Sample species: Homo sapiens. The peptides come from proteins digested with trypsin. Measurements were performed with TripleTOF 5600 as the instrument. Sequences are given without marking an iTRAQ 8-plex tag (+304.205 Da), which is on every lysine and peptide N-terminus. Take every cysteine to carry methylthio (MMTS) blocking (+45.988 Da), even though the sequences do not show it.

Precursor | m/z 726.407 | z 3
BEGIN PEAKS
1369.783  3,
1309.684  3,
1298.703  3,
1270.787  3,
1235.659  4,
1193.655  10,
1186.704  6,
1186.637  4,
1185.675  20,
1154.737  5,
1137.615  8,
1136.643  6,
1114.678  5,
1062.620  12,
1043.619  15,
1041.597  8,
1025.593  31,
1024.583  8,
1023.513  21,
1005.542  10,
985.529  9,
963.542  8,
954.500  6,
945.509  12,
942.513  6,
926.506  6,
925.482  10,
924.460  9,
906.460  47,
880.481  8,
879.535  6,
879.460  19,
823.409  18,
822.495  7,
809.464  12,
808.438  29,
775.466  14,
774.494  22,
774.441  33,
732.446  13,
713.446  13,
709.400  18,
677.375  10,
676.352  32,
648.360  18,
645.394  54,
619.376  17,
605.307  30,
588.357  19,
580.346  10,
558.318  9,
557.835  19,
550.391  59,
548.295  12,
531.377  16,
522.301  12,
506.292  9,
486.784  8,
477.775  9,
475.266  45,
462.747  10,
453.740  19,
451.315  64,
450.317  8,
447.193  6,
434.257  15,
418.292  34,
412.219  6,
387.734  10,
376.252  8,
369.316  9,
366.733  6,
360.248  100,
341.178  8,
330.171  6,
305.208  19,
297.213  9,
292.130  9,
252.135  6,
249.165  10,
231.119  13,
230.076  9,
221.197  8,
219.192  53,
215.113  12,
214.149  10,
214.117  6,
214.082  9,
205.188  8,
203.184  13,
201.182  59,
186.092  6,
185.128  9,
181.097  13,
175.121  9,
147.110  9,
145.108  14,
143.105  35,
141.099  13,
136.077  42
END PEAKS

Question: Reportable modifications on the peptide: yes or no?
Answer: No reportable modification.

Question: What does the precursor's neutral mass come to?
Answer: 2176.199 Da, found by subtracting 1.00728 from the m/z and multiplying the difference by 3.

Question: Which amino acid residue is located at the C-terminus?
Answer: Lysine (K).

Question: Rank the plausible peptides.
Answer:
* ENGAFTVLVDNYVK [99%]

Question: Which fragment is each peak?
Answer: imm. Y at 136.077, b1 at 434.257, y1 at 451.315, y5-H2O++ at 462.747, b2 at 548.295, y2 at 550.391, b3 at 605.307, a4 at 648.360, b4 at 676.352, y3 at 713.446, b5 at 823.409, b6-H2O at 906.460, b6 at 924.460, y5-NH3 at 925.482, y5 at 942.513, b7-H2O at 1005.542, y6 at 1041.597, b8 at 1136.643

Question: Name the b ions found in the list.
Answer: b1, b2, b3, b4, b5, b6 and b8.